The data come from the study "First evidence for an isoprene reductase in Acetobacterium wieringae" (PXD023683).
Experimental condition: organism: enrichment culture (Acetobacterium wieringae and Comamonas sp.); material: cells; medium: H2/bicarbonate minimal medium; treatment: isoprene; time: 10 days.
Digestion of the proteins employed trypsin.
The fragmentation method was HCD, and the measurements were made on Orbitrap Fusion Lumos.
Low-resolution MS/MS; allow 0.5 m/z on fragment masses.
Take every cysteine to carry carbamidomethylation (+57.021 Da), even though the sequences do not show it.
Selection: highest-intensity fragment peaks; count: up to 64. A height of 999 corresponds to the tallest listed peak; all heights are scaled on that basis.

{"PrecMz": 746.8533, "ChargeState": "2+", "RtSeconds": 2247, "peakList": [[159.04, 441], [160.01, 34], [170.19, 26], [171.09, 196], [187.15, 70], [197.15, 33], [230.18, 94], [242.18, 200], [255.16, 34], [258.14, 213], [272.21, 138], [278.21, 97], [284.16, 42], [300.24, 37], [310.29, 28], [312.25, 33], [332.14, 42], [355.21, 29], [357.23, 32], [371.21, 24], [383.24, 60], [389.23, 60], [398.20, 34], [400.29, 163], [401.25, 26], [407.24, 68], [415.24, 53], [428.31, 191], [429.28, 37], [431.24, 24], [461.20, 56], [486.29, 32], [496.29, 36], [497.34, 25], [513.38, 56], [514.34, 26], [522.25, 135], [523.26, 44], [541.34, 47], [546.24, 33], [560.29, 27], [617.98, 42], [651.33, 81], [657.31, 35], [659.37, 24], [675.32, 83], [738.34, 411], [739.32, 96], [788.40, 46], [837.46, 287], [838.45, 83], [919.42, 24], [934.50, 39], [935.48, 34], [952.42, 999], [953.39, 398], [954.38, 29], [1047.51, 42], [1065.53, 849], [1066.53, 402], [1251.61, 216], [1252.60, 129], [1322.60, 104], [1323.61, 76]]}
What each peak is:
mz,ion
278.21,y2+ +MK
407.24,y3+ +E
522.25,y4+ +D
651.33,y5+ +E
738.34,y6+ +S
837.46,y7+ +V
952.42,y8+ +D
1065.53,y9+ +I
1251.61,y10+ +W
1322.60,y11+ +A
171.09,b2+ +GL
242.18,b3+ +A
428.31,b4+ +W
541.34,b5+ +I
389.23,y3-H2O+
934.50,y8-H2O+
1047.51,y9-H2O+
400.29,a4+
513.38,a5+
159.04,Imm-W
429.28,b4+ M+1
739.32,y6+ M+1
838.45,y7+ M+1
953.39,y8+ M+1
1066.53,y9+ M+1
1252.60,y10+ M+1
1323.61,y11+ M+1
Assignment: GLAWIDVSEDEMK - very high, 99%
Mods: none | Monoisotopic mass: 1491.6915 Da | Error: +0.3 ppm | Bonds covered: 10 of 12 | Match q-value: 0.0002 | Neutral mass: 1491.692 Da | Order taken from the database: G1-L2, M12-K13